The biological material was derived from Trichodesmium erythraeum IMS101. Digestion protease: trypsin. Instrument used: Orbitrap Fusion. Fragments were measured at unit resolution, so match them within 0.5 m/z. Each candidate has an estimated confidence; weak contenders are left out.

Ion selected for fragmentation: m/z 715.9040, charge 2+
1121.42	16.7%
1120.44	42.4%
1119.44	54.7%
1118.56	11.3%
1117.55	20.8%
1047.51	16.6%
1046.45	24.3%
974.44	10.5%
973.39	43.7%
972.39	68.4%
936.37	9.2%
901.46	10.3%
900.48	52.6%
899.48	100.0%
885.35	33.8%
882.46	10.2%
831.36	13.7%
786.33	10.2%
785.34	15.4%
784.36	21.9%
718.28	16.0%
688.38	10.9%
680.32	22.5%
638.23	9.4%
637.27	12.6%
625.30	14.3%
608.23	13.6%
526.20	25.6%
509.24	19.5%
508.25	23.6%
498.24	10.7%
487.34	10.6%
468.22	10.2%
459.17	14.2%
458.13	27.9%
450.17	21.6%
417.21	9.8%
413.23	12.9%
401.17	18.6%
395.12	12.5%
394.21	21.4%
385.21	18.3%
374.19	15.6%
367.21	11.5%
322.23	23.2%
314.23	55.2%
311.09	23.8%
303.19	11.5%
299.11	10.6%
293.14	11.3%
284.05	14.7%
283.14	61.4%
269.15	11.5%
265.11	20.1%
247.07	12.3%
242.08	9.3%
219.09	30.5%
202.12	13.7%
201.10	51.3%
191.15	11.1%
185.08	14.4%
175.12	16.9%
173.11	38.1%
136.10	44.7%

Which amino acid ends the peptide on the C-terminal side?
K, that is, lysine.

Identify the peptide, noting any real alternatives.
SLLAFPNSNLVQK (prob. 0.99)

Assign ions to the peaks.
- 173.11: a2
- 201.10: b2
- 314.23: b3
- 367.21: b4-H2O
- 374.19: y3
- 385.21: b4
- 487.34: y4
- 688.38: y6
- 882.46: y8-NH3
- 899.48: y8
- 900.48: y8 M+1
- 1046.45: y9
- 1047.51: y9 M+1
- 1117.55: y10
- 1118.56: y10 M+1

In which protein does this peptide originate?
Orc1-like AAA ATPase domain-containing protein (Tery_0152, Q11A27), residues 132 to 144.

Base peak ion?
mz=899.48; ion=y8; description=the last 8 residues (PNSNLVQK), charge 1+

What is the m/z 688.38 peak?
The peak at m/z 688.38 is assigned to y6, which represents the last 6 residues (SNLVQK), charge 1+.

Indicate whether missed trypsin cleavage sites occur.
Missed cleavages: none.